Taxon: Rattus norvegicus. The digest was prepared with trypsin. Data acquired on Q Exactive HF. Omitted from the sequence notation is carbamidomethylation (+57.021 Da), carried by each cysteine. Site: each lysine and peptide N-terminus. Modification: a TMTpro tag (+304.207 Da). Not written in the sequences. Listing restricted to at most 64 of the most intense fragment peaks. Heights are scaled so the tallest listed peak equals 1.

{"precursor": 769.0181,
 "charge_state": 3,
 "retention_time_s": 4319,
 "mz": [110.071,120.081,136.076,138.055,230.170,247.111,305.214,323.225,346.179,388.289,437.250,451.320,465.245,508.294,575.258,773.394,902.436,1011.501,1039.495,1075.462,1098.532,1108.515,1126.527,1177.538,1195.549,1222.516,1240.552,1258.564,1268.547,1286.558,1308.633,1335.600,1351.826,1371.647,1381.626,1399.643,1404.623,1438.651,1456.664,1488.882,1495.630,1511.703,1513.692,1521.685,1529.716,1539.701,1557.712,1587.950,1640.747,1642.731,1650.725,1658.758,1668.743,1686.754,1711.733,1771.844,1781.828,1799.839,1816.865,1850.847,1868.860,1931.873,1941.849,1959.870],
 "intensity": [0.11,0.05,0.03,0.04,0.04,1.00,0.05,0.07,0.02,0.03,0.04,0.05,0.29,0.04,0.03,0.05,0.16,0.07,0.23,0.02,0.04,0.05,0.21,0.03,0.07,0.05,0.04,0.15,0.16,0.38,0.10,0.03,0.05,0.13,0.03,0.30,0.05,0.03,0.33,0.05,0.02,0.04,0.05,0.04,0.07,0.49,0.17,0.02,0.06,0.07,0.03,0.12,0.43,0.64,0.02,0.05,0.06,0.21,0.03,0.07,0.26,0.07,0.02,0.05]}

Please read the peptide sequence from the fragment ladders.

The uncharged mass of the precursor at m/z 769.0181 (3+) is 2304.032 Da.

With a proton (1.007) as the starting point, the b ladder from the N-terminus reads:
b1 465.245: +464.238 = C(+57.02) with the terminal +304.21
b? 773.394: +308.149 = unidentified residues
b? 902.436: +129.042 = E
b? 1039.495: +137.059 = H
b? 1126.527: +87.032 = S
b? 1286.558: +160.031 = C(+57.02)
b? 1399.643: +113.085 = L/I
b? 1456.664: +57.021 = G
b? 1557.712: +101.048 = T
b? 1686.754: +129.042 = E
b? 1799.839: +113.085 = L/I
b? 1959.870: +160.031 = C(+57.02)
MH+ - H2O - last b ion: 327.16 = unidentified residues

These singly charged ions give only part of the sequence: C[gap 308.149]EHSCLGTELC[gap 327.16]. L stands for leucine or isoleucine, which have the same mass.

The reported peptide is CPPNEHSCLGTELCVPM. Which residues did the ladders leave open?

The gap of 308.149 is PPN, calculated 308.148.
The gap of 327.16 is VPM, calculated 327.162.
Calculated mass 2304.033 Da; observed 2304.032 Da.

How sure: 0.99
Ions assigned: y2 = 247.11 | b12 = 1686.75 | b11-H2O = 1539.70 | b12-H2O = 1668.74 | b8 = 1286.56 | b10 = 1456.66 | b9 = 1399.64 | b1 = 465.25 | b6 = 1039.50 | b13 = 1799.84 | b7 = 1126.53 | b11 = 1557.71 | b8-H2O = 1268.55 | b5 = 902.44 | a8 = 1258.56 | a9 = 1371.65 | a12 = 1658.76 | imm H = 110.07 | a6 = 1011.50 | a14 = 1931.87 | a11 = 1529.72 | b13-H2O = 1781.83 | a13 = 1771.84 | b14 = 1959.87 | intact tag = 305.21 | b4 = 773.39 | b7-H2O = 1108.52 | a7 = 1098.53 | a1 = 437.25 | internal PPNEH = 575.26 | b10-H2O = 1438.65 | b9-H2O = 1381.63 | y3 = 346.18 | b14-H2O = 1941.85